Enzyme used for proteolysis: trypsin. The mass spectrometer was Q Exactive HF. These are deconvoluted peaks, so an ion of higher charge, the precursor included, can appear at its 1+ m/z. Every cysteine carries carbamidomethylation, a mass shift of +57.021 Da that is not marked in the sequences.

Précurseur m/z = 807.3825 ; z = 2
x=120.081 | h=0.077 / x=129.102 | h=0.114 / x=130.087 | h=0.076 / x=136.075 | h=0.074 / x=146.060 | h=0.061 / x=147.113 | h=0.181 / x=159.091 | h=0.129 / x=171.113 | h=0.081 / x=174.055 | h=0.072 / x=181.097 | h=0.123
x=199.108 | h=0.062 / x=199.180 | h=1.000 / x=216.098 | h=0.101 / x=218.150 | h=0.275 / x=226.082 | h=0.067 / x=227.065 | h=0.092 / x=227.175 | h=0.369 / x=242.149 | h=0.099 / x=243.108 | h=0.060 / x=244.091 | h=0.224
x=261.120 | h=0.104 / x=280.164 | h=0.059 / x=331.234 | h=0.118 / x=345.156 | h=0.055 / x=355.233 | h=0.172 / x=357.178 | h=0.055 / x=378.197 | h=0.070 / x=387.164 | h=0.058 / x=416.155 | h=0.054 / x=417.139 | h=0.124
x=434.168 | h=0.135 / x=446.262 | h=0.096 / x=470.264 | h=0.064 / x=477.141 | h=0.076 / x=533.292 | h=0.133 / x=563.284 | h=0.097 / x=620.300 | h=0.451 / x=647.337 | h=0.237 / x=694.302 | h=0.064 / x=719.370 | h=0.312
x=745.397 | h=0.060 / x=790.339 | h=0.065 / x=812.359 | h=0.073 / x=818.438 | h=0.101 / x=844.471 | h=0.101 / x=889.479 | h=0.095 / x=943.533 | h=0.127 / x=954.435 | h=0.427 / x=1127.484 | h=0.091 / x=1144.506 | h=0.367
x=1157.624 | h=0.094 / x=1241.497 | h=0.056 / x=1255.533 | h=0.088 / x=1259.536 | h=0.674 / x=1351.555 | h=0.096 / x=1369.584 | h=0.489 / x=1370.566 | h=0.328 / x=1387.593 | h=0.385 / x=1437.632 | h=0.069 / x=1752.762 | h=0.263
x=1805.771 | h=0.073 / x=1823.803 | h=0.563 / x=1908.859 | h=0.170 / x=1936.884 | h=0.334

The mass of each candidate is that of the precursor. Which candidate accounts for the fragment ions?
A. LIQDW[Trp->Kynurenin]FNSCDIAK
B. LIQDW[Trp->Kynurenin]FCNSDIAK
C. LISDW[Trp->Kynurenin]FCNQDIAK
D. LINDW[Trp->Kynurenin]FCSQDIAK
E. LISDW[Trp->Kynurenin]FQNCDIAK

Option B, LIQDW[Trp->Kynurenin]FCNSDIAK.

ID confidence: 90%
Assignments:
y1	147.113
y2	218.150
y3	331.234
y4	446.262
y5	533.292
y6	647.337
y8	954.435
y9	1144.506
y10	1259.536
y11	1387.593
y11^2+	694.302
b2	227.175
b3	355.233
b4	470.264
y1-18	129.102
y1-17	130.087
y7-17	790.339
y9-17	1127.484
y11-18	1369.584
y11-17	1370.566
a2	199.180
int. QD-28	216.098
int. IQ	242.149
int. QD	244.091
int. IQD	357.178
int. QDW[Trp->Kynurenin]	434.168
int. CNSD	477.141
Imm-F	120.081
Imm-W	159.091